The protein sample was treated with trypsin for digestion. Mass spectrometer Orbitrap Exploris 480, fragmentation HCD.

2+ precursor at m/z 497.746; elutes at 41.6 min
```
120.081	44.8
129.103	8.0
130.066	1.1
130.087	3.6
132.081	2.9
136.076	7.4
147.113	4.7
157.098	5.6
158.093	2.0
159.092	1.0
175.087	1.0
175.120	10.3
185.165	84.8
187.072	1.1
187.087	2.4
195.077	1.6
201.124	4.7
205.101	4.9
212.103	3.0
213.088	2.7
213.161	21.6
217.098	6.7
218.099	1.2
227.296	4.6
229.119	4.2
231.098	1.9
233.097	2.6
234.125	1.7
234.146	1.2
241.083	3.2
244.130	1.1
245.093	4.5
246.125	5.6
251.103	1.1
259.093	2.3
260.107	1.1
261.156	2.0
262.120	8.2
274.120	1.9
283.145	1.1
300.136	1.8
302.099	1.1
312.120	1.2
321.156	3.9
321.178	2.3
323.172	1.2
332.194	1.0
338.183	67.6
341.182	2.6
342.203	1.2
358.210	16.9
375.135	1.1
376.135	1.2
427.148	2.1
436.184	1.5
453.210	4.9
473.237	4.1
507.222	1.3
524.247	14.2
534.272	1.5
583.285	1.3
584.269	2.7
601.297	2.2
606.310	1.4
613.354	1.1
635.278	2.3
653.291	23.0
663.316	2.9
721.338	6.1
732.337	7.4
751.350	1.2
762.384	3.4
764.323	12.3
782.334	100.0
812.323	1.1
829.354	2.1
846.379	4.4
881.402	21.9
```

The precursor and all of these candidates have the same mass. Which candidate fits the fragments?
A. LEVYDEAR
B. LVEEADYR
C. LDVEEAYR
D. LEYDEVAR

(B)
Count of matched b and y ions: 4 for A, 9 for B, 4 for C and 2 for D.

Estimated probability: 99%
Fragment assignments:
  782.334 y6
  185.165 a2
  338.183 y2
  653.291 y5
  881.402 y7
  213.161 b2
  524.247 y4
  764.323 y6-H2O
  175.120 y1
  136.076 imm(Y)
  453.210 y3
  201.124 internal VE-CO
  229.119 internal VE
  321.156 y2-NH3
  241.083 internal EE-H2O
  259.093 internal EE
  635.278 y5-H2O
  158.093 y1-NH3
  231.098 internal EE-CO
  436.184 y3-NH3
  507.222 y4-NH3
  342.203 b3
  187.072 internal AD